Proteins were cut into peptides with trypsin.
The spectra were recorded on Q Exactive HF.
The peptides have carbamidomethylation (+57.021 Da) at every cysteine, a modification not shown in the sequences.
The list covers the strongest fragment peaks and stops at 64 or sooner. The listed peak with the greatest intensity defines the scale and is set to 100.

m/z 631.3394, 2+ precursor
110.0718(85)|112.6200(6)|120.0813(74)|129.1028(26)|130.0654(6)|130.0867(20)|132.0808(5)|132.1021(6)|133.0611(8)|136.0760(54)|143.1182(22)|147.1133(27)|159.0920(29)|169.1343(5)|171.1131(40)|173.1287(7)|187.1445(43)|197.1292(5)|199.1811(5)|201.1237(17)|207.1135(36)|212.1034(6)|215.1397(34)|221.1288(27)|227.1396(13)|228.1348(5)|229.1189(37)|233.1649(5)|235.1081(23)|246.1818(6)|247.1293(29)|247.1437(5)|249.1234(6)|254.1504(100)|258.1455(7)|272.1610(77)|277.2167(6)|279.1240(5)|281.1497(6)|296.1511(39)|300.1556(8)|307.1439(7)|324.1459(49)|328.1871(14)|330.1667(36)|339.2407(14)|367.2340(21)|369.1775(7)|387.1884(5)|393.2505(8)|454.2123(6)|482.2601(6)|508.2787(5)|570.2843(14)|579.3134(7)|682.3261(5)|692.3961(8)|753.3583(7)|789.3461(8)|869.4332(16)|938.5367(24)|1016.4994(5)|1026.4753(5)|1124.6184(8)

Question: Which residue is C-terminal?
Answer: Lysine [K].

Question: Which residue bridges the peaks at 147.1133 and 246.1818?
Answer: Subtraction gives 99.0685, which matches the residue mass of valine (V) (99.0684).

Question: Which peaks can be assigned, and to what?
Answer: y1 +K 147.11; y2 +V 246.18; y3 +F 393.25; y4 +D 508.28; y5 +A 579.31; y6 +L 692.40; y8 +FV 938.54; y9 +W 1124.62; b2 +HW 324.15; b4 +FV 570.28; b7 +LAD 869.43; b8 +F 1016.50; y1-H2O 129.10; y1-NH3 130.09; a2 296.15; LAD internal 300.16; Imm-H 110.07; Imm-F 120.08; Imm-W 159.09

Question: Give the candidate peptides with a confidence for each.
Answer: HWFVLADFVK, probability 99%